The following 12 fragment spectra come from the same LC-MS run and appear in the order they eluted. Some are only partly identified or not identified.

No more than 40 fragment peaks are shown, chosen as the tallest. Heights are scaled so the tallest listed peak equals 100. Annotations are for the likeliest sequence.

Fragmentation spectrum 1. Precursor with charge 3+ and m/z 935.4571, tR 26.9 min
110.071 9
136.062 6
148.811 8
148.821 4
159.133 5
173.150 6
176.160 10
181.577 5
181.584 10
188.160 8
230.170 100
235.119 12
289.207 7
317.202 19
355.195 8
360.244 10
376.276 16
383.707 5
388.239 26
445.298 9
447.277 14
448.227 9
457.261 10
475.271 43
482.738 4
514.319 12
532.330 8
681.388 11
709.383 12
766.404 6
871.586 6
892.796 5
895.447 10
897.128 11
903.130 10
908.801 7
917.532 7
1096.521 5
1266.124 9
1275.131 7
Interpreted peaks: Imm-H (110.071), whole tag (230.170), int(PH) (235.119), a1 (289.207), b1 (317.202), b5++ (355.195), a2 (360.244), y1 (376.276), b6++ (383.707), b2 (388.239), y2-H3PO4 (445.298), a3 (447.277), b7++ (448.227), b3-H2O (457.261), b3 (475.271), b8-H2O++ (482.738), y3-H3PO4 (532.330), a5 (681.388), b5 (709.383), b6 (766.404), b7 (895.447), b9 (1096.521)
Hits:
1. [+229.1629]-SASPHGESNSSEESTTK[+229.1629]SS[+79.9663]K[+229.1629] [0.75]
2. [+229.1629]-SASPHGESNSSEESTTK[+229.1629]S[+79.9663]SK[+229.1629] [0.15]
Protein match: Rhoptry-associated protein 1 (PF3D7_1410400, Q8ILZ1)
Observed mass: 2803.349 Da

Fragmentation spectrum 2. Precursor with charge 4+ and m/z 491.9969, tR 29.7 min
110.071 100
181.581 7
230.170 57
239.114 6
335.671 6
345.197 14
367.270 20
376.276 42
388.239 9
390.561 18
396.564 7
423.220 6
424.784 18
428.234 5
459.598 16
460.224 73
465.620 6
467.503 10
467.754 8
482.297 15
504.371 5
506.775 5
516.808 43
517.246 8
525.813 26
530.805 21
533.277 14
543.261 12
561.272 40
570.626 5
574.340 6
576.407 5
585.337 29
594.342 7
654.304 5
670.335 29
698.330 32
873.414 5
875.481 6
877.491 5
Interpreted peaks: Imm-H (110.071), whole tag (230.170), int(TH) (239.114), b1 (345.197), y2++ (367.270), y1 (376.276), y6+++ (423.220), y3++ (424.784), b2 (460.224), p-H3PO4++++ (467.503), p-H3PO4++++ M+1 (467.754), y4++ (482.297), y5-H3PO4++ (516.808), a3 (533.277), b3-H2O (543.261), b3 (561.272), y6-H3PO4++ (585.337), a4 (670.335), b4 (698.330)
Hits:
1. [+229.1629]-DDTHHS[+79.9663]DDK[+229.1629]K[+229.1629] [0.99]
Theoretical neutral mass: 1963.9609 Da
Protein match: Bromodomain protein, putative (PF3D7_0110500, Q8I240)
Observed mass: 1963.958 Da
Order taken from the database: H5-S6

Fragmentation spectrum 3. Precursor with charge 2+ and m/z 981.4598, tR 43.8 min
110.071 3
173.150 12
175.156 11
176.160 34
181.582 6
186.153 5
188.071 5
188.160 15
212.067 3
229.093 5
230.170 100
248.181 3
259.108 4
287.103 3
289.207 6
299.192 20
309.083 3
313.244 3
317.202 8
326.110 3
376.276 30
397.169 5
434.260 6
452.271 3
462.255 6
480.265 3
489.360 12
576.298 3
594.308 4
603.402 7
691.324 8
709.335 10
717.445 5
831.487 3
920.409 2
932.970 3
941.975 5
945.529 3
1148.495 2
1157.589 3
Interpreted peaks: whole tag (230.170), y1 (376.276), b1 (397.169), b2-H3PO4 (462.255), y2 (489.360), b3-H3PO4 (576.298), y3 (603.402), b4-H3PO4 (691.324), y4 (717.445), y5 (831.487), y6 (945.529)
Hits:
1. [+229.1629]-S[+79.9663]YNDNNNNNNLK[+229.1629] [0.99]
Theoretical neutral mass: 1960.9046 Da
Protein match: Uncharacterized protein (PF3D7_1313800, C0H5B3)
Observed mass: 1960.905 Da
Order taken from the database: Y2-N6

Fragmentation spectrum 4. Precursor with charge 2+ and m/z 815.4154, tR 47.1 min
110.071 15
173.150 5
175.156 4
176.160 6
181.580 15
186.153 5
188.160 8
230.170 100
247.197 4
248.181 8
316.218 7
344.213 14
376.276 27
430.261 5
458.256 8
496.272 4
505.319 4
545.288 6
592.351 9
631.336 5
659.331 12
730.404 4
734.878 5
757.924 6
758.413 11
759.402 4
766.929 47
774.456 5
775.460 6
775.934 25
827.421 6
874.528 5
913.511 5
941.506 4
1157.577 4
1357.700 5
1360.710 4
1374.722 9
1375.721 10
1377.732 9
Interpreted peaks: whole tag (230.170), a1 (316.218), b1 (344.213), y1 (376.276), a2 (430.261), b2 (458.256), y2 (505.319), b3 (545.288), y3 (592.351), a4 (631.336), b4 (659.331), y5-H3PO4 (774.456), b6-H3PO4 (827.421)
Hits:
1. [+229.1629]-NNSNVS[+79.9663]ISEK[+229.1629] [0.98]
Theoretical neutral mass: 1628.8177 Da
Protein match: Pre-mRNA-splicing factor 18 (PF3D7_0922700, Q8I2S9)
Observed mass: 1628.816 Da
Order taken from the database: V5-I7

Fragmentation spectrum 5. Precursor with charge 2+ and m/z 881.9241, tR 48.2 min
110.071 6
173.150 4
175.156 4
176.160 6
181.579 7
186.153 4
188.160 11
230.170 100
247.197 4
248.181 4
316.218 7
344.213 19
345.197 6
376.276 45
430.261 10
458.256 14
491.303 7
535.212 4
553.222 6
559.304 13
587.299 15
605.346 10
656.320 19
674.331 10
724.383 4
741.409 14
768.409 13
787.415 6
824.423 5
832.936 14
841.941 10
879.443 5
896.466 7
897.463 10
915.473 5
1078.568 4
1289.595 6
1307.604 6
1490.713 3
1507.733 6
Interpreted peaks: whole tag (230.170), a1 (316.218), b1 (344.213), y1 (376.276), a2 (430.261), b2 (458.256), y2 (491.303), a3 (559.304), b3 (587.299), y3 (605.346), b4-H3PO4 (656.320), y4 (768.409), p-H3PO4++ (832.936), y5-NH3 (879.443), y5 (896.466), b6-H3PO4 (897.463), y7-H3PO4 (1078.568), b9-H3PO4 (1289.595)
Hits:
1. [+229.1629]-NNES[+79.9663]IQYNDK[+229.1629] [0.99]
Theoretical neutral mass: 1761.8340 Da
Protein match: histone deacetylase (PF3D7_1008000, Q8IJW3)
Observed mass: 1761.834 Da
Order taken from the database: S4-I5

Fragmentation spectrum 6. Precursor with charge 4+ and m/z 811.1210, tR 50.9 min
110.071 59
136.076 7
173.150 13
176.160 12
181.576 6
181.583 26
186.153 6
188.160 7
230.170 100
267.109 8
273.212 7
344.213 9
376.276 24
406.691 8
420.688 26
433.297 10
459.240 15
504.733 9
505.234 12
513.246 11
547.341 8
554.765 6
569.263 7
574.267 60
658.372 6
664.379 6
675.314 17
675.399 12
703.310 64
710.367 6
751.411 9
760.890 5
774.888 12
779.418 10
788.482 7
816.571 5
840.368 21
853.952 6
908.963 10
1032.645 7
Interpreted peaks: Imm-H (110.071), Imm-Y (136.076), whole tag (230.170), int(EH) (267.109), b1 (344.213), y1 (376.276), b5++ (420.688), b2 (459.240), b7-H3PO4++ (504.733), b7-H3PO4++ M+1 (505.234), b3 (574.267), a4 (675.314), b4 (703.310), b5 (840.368)
Hits:
1. [+229.1629]-NDDEHVS[+79.9663]QQGEESSYM[+15.9949]SEMK[+229.1629]K[+229.1629] [0.45]
2. [+229.1629]-NDDEHVS[+79.9663]QQGEESSYMSEM[+15.9949]K[+229.1629]K[+229.1629] [0.35]
Observed mass: 3240.455 Da

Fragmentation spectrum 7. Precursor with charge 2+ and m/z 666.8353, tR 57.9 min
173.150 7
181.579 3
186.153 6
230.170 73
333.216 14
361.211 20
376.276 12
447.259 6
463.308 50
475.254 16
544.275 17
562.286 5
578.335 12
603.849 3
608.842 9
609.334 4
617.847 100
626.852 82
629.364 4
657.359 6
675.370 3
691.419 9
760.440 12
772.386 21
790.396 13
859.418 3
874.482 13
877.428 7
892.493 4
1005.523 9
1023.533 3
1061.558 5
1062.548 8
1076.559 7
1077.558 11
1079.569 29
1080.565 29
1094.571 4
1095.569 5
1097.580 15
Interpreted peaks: whole tag (230.170), a1 (333.216), b1 (361.211), y1 (376.276), a2 (447.259), y2 (463.308), b2 (475.254), b3-H3PO4 (544.275), y3 (578.335), p-H3PO4++ (617.847), b4-H3PO4 (657.359), y4 (691.419), y5-H3PO4 (760.440), b5-H3PO4 (772.386), b6-H3PO4 (859.418), y6-H3PO4 (874.482)
Hits:
1. [+229.1629]-MNS[+79.9663]LDSK[+229.1629] [0.99]
Theoretical neutral mass: 1331.6562 Da
Protein match: K Homology domain-containing protein (PF3D7_1359600, A0A5K1K8U0)
Observed mass: 1331.656 Da
Order taken from the database: none

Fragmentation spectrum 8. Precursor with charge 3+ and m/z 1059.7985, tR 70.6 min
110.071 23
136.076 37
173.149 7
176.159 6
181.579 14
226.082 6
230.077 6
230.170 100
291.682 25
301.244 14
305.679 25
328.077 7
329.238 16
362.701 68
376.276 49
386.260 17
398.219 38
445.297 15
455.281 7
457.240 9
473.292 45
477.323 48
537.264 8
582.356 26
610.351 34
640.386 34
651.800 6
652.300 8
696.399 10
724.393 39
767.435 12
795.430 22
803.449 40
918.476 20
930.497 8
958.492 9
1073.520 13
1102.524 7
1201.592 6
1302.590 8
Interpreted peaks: Imm-H (110.071), Imm-Y (136.076), int(DN) (230.077), whole tag (230.170), a1 (301.244), b4++ (305.679), b1 (329.238), b5++ (362.701), y1 (376.276), b2 (386.260), b6++ (398.219), a3 (445.297), b3-H2O (455.281), b3 (473.292), y2 (477.323), b8++ (537.264), a4 (582.356), b4 (610.351), y3 (640.386), b10++ (651.800), b10++ M+1 (652.300), a5 (696.399), b5 (724.393), a6 (767.435), b6 (795.430), y4 (803.449), y5 (918.476), a7 (930.497), b7 (958.492), b8 (1073.520), y7-H3PO4 (1102.524), y8-H3PO4 (1201.592), b10 (1302.590)
Hits:
1. [+229.1629]-VGSHNAYDNDQNNGYVS[+79.9663]DDYYTK[+229.1629] [0.98]
Theoretical neutral mass: 3176.3766 Da
Protein match: Kelch domain-containing protein, putative (PF3D7_1468100, Q8IKF6)
Observed mass: 3176.374 Da
Order taken from the database: N9-D10, Q11-D18

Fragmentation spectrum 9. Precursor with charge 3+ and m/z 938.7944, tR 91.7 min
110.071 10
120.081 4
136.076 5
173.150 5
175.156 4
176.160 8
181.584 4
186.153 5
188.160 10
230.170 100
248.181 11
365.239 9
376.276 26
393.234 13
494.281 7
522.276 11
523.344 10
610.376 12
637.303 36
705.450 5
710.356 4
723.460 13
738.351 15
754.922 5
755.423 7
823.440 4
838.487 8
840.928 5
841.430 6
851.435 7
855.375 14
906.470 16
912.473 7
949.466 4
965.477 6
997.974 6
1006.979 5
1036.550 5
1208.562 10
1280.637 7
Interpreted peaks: Imm-F (120.081), Imm-Y (136.076), whole tag (230.170), a1 (365.239), y1 (376.276), b1 (393.234), a2 (494.281), b2 (522.276), y2 (523.344), y3 (610.376), b3 (637.303), y4-H2O (705.450), a4 (710.356), y4 (723.460), b4 (738.351), y9-H3PO4++ (754.922), y9-H3PO4++ M+1 (755.423), a5 (823.440), y5 (838.487), b10++ (840.928), b10++ M+1 (841.430), b5 (851.435), b6 (965.477), y7-H3PO4 (1036.550), b8 (1208.562)
Hits:
1. [+229.1629]-YEDTINQDK[+229.1629]DT[+79.9663]DDISFK[+229.1629] [0.99]
Theoretical neutral mass: 2813.3617 Da
Protein match: Protein CINCH (PF3D7_0407800, Q9U0K8)
Observed mass: 2813.361 Da
Order taken from the database: Q7-D8, K9-D10, T11-D12

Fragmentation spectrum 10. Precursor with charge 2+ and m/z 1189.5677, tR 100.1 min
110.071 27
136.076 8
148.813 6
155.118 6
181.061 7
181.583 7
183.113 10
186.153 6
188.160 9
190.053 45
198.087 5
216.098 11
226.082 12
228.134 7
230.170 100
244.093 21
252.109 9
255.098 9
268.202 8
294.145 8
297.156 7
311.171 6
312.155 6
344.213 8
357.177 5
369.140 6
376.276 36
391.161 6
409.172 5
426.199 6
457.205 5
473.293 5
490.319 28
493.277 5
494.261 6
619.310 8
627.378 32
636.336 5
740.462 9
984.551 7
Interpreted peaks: Imm-H (110.071), b1 (190.053), whole tag (230.170), b2-CH4SO (255.098), int(ENI) (357.177), b3-CH4SO (369.140), y1 (376.276), int(NVNE) (457.205), y2-NH3 (473.293), y2 (490.319), y3 (627.378), y4 (740.462)
Hits:
1. [+42.0106]-M[+15.9949]ENIS[+79.9663]IENINVNEIHNK[+229.1629] [0.90]
Theoretical neutral mass: 2377.1188 Da
Protein match: TFIIS N-terminal domain-containing protein (PF3D7_0905800, Q8I391)
Observed mass: 2377.121 Da
Order taken from the database: E2-E13

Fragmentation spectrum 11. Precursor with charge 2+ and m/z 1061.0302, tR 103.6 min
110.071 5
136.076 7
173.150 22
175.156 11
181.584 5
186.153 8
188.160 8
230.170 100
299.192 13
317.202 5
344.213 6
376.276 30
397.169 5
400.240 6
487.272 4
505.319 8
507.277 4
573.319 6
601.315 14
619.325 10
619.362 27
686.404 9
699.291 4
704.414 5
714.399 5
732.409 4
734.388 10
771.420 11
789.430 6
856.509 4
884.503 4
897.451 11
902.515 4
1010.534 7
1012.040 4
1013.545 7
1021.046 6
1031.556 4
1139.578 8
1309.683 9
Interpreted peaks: Imm-Y (136.076), whole tag (230.170), y1 (376.276), b1 (397.169), b2-H3PO4 (400.240), b3-H3PO4 (487.272), y2 (505.319), b4-H3PO4 (601.315), y3 (619.362), b4 (699.291), b5-H3PO4 (714.399), y4 (734.388), b6-H3PO4 (771.420), b7-H3PO4 (884.503), y5 (897.451), y6 (1010.534), p-H3PO4++ (1012.040), b8-H3PO4 (1013.545), y7 (1139.578), y9 (1309.683)
Hits:
1. [+229.1629]-S[+79.9663]TSNIGIELYDNEK[+229.1629] [0.80]
2. [+229.1629]-ST[+79.9663]SNIGIELYDNEK[+229.1629] [0.10]
3. [+229.1629]-STS[+79.9663]NIGIELYDNEK[+229.1629] [0.05]
Protein match: Myosin E, putative (PF3D7_0613900, C6KSY1)
Observed mass: 2120.046 Da

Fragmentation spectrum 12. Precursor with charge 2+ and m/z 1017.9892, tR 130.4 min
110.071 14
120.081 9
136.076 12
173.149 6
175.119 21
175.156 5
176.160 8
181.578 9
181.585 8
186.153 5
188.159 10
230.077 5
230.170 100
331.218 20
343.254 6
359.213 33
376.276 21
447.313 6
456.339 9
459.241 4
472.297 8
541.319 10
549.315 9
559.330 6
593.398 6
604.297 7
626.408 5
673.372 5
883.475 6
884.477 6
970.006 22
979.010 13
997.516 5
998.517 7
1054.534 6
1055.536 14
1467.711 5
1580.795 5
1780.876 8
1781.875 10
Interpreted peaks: Imm-F (120.081), Imm-Y (136.076), y1 (175.119), whole tag (230.170), a1 (331.218), b1 (359.213), b2 (472.297), b3-H3PO4 (541.319), y4 (549.315), b6-H3PO4 (883.475), b6-H3PO4 M+1 (884.477), b7-H3PO4 (997.516), y8 (1054.534)
Hits:
1. [+229.1629]-ELS[+79.9663]INDNVYENFIR [0.98]
Theoretical neutral mass: 2033.9662 Da
Protein match: Ubiquitin carboxyl-terminal hydrolase 1, putative (PF3D7_0104300, Q8I296)
Observed mass: 2033.964 Da
Order taken from the database: S3-D6, N7-E10, N11-I13

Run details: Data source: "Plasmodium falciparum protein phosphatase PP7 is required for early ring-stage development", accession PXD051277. The sample was sourced from Plasmodium falciparum 3D7. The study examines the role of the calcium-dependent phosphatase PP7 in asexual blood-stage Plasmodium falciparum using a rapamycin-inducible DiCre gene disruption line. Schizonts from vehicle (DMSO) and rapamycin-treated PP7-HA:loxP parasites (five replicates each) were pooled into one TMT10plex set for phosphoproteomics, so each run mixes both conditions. The sample: strain: 3D7 DiCre PP7-HA:loxP; material: schizonts (saponin-lysed parasite pellet); medium: RPMI 1640 with Albumax II in human erythrocytes; extract: SMOAC phosphopeptide enrichment, basic reversed-phase fractionation; tmt channels: vehicle (DMSO) vs rapamycin-induced PP7 disruption, 5 each; fraction: fraction 4. The peptides result from digestion with trypsin. Instrument: Orbitrap Eclipse, HCD.